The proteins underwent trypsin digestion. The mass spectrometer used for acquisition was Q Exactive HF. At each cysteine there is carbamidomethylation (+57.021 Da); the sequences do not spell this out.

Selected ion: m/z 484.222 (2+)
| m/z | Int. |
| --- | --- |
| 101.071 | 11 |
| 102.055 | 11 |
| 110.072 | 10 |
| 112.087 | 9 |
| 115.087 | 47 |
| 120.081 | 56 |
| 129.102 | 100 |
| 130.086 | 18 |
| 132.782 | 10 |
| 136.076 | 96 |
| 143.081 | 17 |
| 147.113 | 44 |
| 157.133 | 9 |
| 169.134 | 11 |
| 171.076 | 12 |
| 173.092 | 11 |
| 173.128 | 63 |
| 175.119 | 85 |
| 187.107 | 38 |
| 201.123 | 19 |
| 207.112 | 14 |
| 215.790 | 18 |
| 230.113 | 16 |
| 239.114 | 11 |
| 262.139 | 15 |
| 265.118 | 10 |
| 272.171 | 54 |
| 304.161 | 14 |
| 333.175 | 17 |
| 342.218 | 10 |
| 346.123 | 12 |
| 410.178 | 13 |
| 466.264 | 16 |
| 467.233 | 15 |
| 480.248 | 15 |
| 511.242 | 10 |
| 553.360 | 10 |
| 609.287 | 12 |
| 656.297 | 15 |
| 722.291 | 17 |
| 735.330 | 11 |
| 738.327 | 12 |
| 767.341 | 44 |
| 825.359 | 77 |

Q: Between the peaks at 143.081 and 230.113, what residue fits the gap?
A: The match is serine (S): gap 87.032, residue mass 87.032.

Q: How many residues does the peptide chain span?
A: Residues: 9.

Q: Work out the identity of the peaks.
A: 147.11 y1, 262.14 y2, 333.18 y3, 480.25 y4, 609.29 y5, 738.33 y6, 825.36 y7, 143.08 b2, 230.11 b3, 129.10 y1-H2O, 130.09 y1-NH3, 115.09 a2, 346.12 internal SEE, 102.06 Imm-E, 120.08 Imm-F

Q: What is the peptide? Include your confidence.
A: AASEEFADK
How sure: 0.99

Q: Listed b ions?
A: b2 and b3.

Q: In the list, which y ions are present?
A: y1, y2, y3, y4, y5, y6 and y7.

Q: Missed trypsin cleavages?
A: There are none.

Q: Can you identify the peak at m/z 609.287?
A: Ion: y5. m/z: 609.287. Corresponds to the last 5 residues (EFADK), charge 1+.